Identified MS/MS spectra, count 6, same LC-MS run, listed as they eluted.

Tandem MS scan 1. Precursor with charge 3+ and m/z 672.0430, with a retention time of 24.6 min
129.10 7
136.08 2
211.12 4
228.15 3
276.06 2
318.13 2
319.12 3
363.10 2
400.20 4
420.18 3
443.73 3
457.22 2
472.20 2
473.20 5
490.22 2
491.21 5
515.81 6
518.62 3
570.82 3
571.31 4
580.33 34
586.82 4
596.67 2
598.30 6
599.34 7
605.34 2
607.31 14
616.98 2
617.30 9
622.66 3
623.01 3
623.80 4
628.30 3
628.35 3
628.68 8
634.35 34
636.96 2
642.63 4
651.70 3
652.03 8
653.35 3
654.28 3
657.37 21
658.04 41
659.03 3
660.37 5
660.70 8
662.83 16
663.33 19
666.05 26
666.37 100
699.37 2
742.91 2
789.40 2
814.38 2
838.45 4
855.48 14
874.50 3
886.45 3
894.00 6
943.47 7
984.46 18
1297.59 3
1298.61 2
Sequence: ARRQTIEERKERLESL 90%
Mass error: -0.4 ppm
Residues the ladder does not order: A1-R2, R3-E7, K10-E11, R12-L16
Peak identities: 666.37: prec-NH3+++, 580.33: y9++, 666.05: prec-H2O+++, 855.48: b7, 515.81: y8++, 894.00: y14++, 838.45: b7-NH3, 571.31: y9-H2O++, 211.12: b2-NH3, 874.50: y7, 228.15: b2, 570.82: b9++, 699.37: b11++, 742.91: y12-H2O++

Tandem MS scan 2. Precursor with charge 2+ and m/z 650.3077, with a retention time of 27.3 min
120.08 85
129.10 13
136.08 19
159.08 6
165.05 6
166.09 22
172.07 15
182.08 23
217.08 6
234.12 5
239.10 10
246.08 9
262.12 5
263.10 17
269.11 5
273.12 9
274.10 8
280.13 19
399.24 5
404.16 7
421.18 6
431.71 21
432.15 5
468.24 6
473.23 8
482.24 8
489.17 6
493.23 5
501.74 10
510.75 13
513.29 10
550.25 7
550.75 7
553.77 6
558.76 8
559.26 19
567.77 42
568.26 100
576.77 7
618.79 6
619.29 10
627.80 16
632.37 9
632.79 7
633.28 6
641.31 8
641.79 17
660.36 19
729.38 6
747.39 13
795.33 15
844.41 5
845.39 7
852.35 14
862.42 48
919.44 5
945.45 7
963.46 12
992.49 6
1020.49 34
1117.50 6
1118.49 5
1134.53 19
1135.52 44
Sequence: RKNNFSDTGNF 99%
Mass error: +0.4 ppm
Residues the ladder does not order: R1-N3
Peak identities: 120.08: immonium F, 862.42: b7, 567.77: b10++, 1020.49: b9, 166.09: y1, 431.71: b7++, 660.36: b5, 559.26: b10-NH3++, 280.13: y2, 1134.53: b10, 641.79: prec-NH3++, 263.10: y2-NH3, 172.07: internal-GN, 747.39: b6, 510.75: b9++, 963.46: b8, 513.29: b4, 501.74: b9-H2O++, 632.37: a5, 273.12: internal-TGN, 473.23: b8-H2O++, 482.24: b8++, 641.31: prec-H2O++, 274.10: internal-DTG, 558.76: b10-H2O++, 845.39: b7-NH3, 945.45: b8-H2O, 729.38: b6-H2O, 217.08: internal-DT, 1117.50: b10-NH3, 992.49: a9, 421.18: y4-NH3, 159.08: internal-TG, 262.12: y2-H2O, 844.41: b7-H2O, 399.24: b3

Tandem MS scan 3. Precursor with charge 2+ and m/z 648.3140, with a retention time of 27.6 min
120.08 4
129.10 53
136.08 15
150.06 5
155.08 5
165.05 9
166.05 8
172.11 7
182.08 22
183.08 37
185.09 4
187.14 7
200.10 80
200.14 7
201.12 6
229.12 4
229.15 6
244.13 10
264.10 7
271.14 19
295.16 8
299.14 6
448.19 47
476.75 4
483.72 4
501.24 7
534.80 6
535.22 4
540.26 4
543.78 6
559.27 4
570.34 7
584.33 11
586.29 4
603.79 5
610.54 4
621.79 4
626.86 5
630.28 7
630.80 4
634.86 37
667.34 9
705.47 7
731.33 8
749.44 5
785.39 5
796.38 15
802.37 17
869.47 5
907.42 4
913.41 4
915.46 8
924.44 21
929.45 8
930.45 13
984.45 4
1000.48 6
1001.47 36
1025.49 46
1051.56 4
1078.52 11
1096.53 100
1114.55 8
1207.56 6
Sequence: AQATQERTDLY 99%
Mass error: -1.5 ppm
Residues the ladder does not order: A1-Q2, T8-D9
Peak identities: 1096.53: y9, 200.10: b2, 1025.49: y8, 183.08: b2-NH3, 1001.47: b9, 182.08: y1, 924.44: y7, 271.14: b3, 136.08: immonium Y, 796.38: y6, 1078.52: y9-H2O, 667.34: y5, 295.16: y2, 1114.55: b10, 501.24: b9++, 172.11: a2, 1207.56: y10-NH3, 201.12: internal-DL-CO, 785.39: b7, 603.79: y10-H2O++, 907.42: y7-NH3, 229.12: internal-DL, 984.45: b9-NH3

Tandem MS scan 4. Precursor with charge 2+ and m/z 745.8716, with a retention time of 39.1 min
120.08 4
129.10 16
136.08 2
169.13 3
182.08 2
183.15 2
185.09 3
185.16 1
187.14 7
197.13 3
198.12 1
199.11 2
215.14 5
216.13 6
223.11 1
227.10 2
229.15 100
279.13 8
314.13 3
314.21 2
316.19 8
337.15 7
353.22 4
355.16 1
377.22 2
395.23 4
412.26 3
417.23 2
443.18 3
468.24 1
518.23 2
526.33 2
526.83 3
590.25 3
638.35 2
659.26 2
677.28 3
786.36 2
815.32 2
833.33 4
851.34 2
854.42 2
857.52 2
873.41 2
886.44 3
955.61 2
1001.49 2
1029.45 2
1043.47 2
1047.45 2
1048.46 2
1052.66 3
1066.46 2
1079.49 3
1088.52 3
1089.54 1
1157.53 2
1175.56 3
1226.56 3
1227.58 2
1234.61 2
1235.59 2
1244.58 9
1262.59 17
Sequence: SKPVPESEFSSSPL 98%
Mass error: -0.9 ppm
Residues the ladder does not order: S1-K2, P3-V4, P5-E6, S7-E8, P13-L14
Peak identities: 229.15: y2, 1262.59: b12, 1244.58: b12-H2O, 316.19: y3, 216.13: b2, 120.08: immonium F, 395.23: b4-NH3, 314.13: internal-PES, 1175.56: b11, 412.26: b4, 677.28: internal-PESEFS, 185.09: internal-SP, 1088.52: b10, 590.25: internal-PESEF, 1079.49: y10, 169.13: internal-PV-CO, 197.13: internal-PV, 443.18: internal-PESE, 1001.49: b9, 199.11: b2-NH3, 227.10: internal-PE, 854.42: b8, 638.35: b6, 198.12: b2-H2O

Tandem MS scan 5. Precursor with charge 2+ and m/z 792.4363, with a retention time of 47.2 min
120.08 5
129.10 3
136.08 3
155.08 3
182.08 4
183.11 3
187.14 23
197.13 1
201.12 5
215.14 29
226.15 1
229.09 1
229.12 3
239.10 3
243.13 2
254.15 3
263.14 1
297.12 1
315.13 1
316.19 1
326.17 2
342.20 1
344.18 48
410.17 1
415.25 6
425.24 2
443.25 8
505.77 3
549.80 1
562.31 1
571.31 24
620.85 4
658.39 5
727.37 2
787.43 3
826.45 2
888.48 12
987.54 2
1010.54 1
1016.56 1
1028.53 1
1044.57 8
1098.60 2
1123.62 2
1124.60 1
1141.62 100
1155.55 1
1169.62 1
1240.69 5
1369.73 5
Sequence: TLEVPGVTESRPSVL 99%
Mass error: +0.9 ppm
Residues the ladder does not order: T1-L2, S10-R11, P12-L15
Peak identities: 1141.62: y11, 344.18: b3, 215.14: b2, 571.31: y11++, 187.14: a2, 888.48: y8, 443.25: b4, 1044.57: y10, 415.25: y4, 1240.69: y12, 1369.73: y13, 658.39: y6, 201.12: internal-VT, 620.85: y12++, 229.12: internal-EV, 155.08: internal-PG, 787.43: y7, 183.11: internal-VT-H2O, 254.15: internal-VPG, 987.54: y9, 326.17: b3-H2O, 243.13: internal-LE, 425.24: b4-H2O, 1123.62: y11-H2O, 197.13: b2-H2O, 1169.62: b11, 316.19: a3, 1124.60: y11-NH3, 562.31: y11-H2O++, 342.20: internal-LEV

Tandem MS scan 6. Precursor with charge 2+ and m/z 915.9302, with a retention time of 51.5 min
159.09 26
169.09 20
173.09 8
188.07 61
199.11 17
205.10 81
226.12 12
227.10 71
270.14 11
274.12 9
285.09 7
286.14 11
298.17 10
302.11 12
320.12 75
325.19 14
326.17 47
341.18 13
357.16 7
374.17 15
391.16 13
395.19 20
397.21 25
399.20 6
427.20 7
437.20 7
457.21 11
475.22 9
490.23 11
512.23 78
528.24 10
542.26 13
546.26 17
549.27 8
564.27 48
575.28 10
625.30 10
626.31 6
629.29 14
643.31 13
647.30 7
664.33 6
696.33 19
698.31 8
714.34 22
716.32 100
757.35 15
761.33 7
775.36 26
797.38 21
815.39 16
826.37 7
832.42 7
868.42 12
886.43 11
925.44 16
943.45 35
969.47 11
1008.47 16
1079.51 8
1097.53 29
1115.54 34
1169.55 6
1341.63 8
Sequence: TAPAPEFTATQPEVADW 99%
Mass error: -0.7 ppm
Residues the ladder does not order: T1-A2, P5-F7, T10-Q11, P12-E13
Peak identities: 716.32: y6, 205.10: y1, 512.23: internal-PEVAD, 320.12: y2, 227.10: internal-PE, 326.17: internal-PEV, 1115.54: b11, 1097.53: b11-H2O, 159.09: immonium W, 397.21: internal-PEVA, 714.34: b7, 797.38: b8-H2O, 395.19: internal-PAPE, 696.33: b7-H2O, 199.11: internal-PE-CO, 546.26: internal-PEFTA, 815.39: b8, 374.17: internal-PEF, 542.26: internal-PAPEF, 643.31: internal-PAPEFT, 341.18: b4, 391.16: y3, 226.12: internal-QP, 302.11: y2-H2O, 868.42: b9-H2O, 270.14: b3, 969.47: b10-H2O, 286.14: internal-VAD, 886.43: b9, 490.23: y4, 475.22: internal-PEFT, 549.27: b6-H2O, 1341.63: b13, 173.09: b2, 698.31: y6-H2O, 647.30: internal-PEFTAT, 826.37: y7-H2O

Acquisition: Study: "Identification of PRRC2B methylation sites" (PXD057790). The sample is from Homo sapiens. The sample: strain: HEK 293T; extract: chymotrypsin digest. Proteins were cut into peptides with chymotrypsin. The peptide ions were fragmented by HCD; the mass spectrometer was Q Exactive.